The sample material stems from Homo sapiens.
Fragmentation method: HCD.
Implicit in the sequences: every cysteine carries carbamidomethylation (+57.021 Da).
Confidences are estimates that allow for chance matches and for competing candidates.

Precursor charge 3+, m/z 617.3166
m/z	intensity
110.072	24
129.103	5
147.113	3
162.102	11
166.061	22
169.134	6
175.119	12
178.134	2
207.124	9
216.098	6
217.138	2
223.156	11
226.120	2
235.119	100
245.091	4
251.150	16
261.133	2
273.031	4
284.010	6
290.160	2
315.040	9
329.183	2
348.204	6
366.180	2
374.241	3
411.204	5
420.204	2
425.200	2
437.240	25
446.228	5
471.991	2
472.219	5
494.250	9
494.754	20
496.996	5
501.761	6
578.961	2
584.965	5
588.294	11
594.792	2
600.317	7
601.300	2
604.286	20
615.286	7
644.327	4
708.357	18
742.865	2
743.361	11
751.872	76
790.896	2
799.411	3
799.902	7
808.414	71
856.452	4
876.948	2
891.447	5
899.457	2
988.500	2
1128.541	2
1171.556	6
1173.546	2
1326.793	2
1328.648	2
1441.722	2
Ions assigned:
- imm. H, 110.072
- y1, 175.119
- a2, 207.124
- SGA internal, 216.098
- HL-CO internal, 223.156
- b2, 235.119
- HL internal, 251.150
- LSGA internal, 329.183
- b3, 348.204
- y3, 420.204
- y7++, 437.240
- y8++, 501.761
- y16+++, 584.965
- y10++, 594.792
- y5, 604.286
- y11++, 644.327
- y13++, 708.357
- y14-H2O++, 742.865
- y6-NH3, 743.361
- y14++, 751.872
- y15-H2O++, 799.411
- y15-NH3++, 799.902
- y15++, 808.414
- y7-NH3, 856.452
- y16++, 876.948
- y10-NH3, 1171.556
Peptide: PHLSGAVGEEIRPSMNR, probability 99%
PTMs: none
Molecular formula: C77H128N26O25S
Theoretical neutral mass: 1848.9265 Da
Error: +0.8 ppm
Share of listed intensity explained: 70%
Bond coverage: 11 of 16
Precursor neutral mass: 1848.928 Da